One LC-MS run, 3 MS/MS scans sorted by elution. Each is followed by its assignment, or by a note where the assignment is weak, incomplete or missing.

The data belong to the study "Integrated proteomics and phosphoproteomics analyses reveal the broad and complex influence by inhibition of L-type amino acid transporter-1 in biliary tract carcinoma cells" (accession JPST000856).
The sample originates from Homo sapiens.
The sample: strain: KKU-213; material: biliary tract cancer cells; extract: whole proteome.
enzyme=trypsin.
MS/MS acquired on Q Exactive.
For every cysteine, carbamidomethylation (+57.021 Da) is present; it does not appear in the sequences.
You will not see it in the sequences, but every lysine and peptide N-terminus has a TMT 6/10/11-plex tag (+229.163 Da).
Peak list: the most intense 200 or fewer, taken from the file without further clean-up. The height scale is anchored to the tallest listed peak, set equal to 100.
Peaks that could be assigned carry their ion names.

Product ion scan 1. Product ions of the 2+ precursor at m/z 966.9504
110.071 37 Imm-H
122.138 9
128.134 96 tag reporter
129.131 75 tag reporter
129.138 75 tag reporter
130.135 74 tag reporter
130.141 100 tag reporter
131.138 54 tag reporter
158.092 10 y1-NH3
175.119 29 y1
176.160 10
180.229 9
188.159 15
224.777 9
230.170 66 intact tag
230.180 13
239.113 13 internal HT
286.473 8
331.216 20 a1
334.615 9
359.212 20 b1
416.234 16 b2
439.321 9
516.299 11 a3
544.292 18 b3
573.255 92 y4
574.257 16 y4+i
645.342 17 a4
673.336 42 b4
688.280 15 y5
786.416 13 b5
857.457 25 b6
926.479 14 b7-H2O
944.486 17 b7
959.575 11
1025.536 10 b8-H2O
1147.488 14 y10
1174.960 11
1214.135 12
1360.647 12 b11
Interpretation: EGQEIASVSDDHTCR
Chance of being right: 0.99
Modified residues: only the fixed ones
Error: +0.8 ppm
Stretches of unproven order: V8-D10, H12-C14

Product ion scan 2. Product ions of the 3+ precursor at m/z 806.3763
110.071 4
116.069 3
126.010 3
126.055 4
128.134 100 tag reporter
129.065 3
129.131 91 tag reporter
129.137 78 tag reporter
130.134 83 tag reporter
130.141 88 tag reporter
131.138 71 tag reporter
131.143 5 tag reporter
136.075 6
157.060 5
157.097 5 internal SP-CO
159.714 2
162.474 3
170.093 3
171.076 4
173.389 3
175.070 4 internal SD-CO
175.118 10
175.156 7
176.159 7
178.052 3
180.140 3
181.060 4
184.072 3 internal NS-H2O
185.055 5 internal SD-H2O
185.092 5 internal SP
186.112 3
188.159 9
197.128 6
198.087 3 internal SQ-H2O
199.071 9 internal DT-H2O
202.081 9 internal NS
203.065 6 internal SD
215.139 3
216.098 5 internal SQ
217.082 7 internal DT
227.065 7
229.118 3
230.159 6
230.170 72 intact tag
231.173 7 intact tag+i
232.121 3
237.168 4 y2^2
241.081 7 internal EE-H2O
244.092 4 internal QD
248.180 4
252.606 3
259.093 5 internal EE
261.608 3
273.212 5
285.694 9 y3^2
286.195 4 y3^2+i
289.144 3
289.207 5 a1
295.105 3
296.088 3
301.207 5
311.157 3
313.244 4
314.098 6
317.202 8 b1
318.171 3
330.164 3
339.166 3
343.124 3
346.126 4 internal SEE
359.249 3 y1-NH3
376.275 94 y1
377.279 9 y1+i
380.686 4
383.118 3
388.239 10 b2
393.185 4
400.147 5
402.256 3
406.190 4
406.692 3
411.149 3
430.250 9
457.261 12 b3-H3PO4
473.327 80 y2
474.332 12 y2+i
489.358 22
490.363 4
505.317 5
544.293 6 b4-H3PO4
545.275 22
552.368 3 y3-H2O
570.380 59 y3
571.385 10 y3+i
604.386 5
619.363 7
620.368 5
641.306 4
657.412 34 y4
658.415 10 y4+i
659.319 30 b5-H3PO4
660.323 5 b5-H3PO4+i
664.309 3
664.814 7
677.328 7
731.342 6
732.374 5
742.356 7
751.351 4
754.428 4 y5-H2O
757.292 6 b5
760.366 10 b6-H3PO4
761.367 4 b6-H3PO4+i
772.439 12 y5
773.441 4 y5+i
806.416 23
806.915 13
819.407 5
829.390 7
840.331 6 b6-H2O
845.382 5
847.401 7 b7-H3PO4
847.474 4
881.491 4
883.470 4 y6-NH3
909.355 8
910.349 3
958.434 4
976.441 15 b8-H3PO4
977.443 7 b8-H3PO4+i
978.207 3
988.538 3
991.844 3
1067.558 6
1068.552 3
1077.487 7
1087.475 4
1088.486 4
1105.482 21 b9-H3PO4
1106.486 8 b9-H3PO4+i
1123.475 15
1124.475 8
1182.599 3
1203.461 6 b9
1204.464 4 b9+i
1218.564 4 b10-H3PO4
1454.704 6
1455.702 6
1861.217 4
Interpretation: SAS[Phospho]SDTSEELNSQDSPPK
Chance of being right: 0.75
Other candidates: SASS[Phospho]DTSEELNSQDSPPK (0.15)
The site of the modification is ambiguous.

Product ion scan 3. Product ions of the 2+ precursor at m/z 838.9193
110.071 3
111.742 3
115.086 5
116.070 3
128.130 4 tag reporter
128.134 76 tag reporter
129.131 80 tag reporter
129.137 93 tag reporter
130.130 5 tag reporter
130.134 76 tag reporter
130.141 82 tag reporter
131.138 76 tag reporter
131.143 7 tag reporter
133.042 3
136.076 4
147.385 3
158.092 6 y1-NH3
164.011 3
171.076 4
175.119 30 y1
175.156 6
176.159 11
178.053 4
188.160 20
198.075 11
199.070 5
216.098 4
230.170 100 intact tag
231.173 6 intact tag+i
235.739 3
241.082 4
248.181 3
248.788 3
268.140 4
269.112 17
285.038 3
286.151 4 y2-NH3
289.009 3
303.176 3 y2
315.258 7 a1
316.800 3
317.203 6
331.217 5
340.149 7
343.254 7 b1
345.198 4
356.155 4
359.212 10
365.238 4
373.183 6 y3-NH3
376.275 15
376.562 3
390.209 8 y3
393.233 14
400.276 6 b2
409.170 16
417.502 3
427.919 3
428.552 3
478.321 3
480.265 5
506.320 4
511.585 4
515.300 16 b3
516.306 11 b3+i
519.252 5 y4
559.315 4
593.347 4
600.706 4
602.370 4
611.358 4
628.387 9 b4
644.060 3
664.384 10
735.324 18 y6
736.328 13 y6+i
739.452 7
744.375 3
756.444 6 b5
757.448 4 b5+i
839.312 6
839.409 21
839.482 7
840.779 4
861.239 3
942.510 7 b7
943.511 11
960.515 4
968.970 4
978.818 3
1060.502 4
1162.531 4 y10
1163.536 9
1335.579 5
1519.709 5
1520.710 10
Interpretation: LGDLQADSEESQR
Chance of being right: 0.99
Modified residues: only the fixed ones
Error: +1.5 ppm
Stretches of unproven order: A6-D7, S8-E9